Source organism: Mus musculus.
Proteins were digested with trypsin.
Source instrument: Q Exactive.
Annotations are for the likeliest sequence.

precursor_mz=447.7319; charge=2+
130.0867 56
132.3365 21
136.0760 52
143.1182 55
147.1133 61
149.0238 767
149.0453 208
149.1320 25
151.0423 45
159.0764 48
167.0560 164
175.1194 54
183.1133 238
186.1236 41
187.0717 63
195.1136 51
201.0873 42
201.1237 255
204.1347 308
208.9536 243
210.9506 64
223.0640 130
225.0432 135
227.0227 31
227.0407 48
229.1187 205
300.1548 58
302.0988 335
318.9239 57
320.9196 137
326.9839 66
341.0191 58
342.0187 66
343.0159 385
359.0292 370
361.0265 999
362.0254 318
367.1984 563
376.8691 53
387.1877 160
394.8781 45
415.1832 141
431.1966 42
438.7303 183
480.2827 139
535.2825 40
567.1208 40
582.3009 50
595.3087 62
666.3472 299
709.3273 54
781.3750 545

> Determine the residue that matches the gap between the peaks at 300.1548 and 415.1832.
With a residue mass of 115.0269, aspartate (D) matches the gap of 115.0284.

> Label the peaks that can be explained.
y1-NH3: 130.0867
imm. Y: 136.0760
y1: 147.1133
y2-H2O: 186.1236
a2: 201.1237
y2: 204.1347
b2: 229.1187
b3: 300.1548
int DAD: 302.0988
y3: 367.1984
a4: 387.1877
b4: 415.1832
parent-H2O^2: 438.7303
y4: 480.2827
y5: 595.3087
y6: 666.3472
y7: 781.3750

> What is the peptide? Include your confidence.
IDADIYGK (confident)

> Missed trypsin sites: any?
No missed sites.

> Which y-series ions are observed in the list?
y1, y2, y3, y4, y5, y6 and y7.

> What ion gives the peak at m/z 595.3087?
m/z 595.3087 is assigned as y5, that is, the last 5 residues (DIYGK), charge 1+.